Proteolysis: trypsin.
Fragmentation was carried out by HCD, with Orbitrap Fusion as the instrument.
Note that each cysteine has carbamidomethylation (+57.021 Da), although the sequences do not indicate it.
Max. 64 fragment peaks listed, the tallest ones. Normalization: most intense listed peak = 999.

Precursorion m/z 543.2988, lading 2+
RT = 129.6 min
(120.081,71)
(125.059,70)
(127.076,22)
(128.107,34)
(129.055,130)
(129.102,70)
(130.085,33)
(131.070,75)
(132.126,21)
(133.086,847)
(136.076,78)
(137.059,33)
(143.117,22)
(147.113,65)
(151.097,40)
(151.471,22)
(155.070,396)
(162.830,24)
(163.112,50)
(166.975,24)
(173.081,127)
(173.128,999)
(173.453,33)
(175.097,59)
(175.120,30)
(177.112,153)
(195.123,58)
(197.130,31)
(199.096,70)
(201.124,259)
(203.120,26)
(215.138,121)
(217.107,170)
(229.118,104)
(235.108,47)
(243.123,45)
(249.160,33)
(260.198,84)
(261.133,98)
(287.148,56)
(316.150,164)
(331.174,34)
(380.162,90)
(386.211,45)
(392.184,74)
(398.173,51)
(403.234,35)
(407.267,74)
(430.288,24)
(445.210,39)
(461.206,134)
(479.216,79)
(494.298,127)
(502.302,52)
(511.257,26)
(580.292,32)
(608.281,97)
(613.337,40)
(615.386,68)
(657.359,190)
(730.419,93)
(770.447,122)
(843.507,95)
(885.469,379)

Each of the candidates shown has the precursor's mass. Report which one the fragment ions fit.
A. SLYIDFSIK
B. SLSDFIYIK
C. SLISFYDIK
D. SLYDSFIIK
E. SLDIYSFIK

It is E, SLDIYSFIK. Ion types: b and y; matched: 5 for A, 4 for B, 4 for C, 5 for D and 9 for E.

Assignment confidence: very high, 99%
Explained peaks: 120.081 immonium F; 129.102 y1-H2O; 130.085 y1-NH3; 136.076 immonium Y; 147.113 y1; 173.128 a2; 201.124 b2; 260.198 y2; 316.150 b3; 380.162 internal YSF-H2O; 392.184 internal DIY; 398.173 internal YSF; 407.267 y3; 479.216 internal DIYS; 494.298 y4; 511.257 internal IYSF; 657.359 y5; 770.447 y6; 885.469 y7